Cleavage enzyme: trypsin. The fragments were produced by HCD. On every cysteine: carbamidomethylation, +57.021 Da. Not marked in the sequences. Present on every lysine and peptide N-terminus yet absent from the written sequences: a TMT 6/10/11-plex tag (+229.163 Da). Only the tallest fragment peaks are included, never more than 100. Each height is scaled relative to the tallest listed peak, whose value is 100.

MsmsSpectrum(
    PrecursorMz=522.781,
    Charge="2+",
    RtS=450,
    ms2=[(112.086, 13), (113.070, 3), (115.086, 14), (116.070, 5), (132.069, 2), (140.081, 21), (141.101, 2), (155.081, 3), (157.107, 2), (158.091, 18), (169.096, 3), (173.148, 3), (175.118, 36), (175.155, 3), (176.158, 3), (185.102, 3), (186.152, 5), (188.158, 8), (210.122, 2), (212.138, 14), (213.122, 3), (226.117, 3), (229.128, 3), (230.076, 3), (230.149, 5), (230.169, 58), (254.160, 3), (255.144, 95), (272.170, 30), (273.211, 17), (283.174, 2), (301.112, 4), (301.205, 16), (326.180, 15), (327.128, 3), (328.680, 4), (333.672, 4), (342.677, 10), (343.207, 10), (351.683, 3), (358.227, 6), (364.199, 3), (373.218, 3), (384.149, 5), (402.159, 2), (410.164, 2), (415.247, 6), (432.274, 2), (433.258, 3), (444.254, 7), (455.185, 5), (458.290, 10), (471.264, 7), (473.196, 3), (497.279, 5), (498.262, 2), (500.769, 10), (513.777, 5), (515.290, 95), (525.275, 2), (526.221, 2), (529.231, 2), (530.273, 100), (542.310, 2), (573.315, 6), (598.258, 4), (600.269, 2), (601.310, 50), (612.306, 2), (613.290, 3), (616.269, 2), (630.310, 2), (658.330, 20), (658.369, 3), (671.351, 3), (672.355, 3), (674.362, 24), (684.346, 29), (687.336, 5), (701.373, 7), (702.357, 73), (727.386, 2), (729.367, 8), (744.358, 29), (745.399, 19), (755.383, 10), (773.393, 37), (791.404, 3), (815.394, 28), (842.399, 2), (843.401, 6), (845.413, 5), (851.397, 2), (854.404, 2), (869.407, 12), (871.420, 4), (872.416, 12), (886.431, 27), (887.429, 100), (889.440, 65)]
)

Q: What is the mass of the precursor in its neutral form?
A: 1043.547 Da, i.e. (m/z − 1.00728) × 2.

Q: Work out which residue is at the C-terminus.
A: R (arginine).

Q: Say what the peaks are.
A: 175.12 y1, 272.17 y2, 343.21 y3, 444.25 y4, 515.29 y5, 630.31 y6, 687.34 y7, 744.36 y8, 301.21 b1, 358.23 b2, 415.25 b3, 530.27 b4, 601.31 b5, 702.36 b6, 773.39 b7, 157.11 y1-18, 158.09 y1-17, 254.16 y2-18, 255.14 y2-17, 326.18 y3-17, 497.28 y5-18, 498.26 y5-17, 612.31 y6-18, 613.29 y6-17, 684.35 b6-18, 755.38 b7-18, 273.21 a1, 573.32 a5, 674.36 a6, 745.40 a7, 513.78 precursor-18^2+, 141.10 int AP-28, 169.10 int AP, 230.08 int GGD, 301.11 int GGDA, 112.09 immonium R-17, 230.17 tag ion

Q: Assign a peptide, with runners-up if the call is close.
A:
1. AGGDATAPR, confident

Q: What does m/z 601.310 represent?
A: Ion: b5. m/z: 601.310. Corresponds to the first 5 residues (AGGDA), charge 1+.

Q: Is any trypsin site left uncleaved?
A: No site was missed.

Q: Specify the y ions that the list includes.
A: y1, y2, y3, y4, y5, y6, y7 and y8.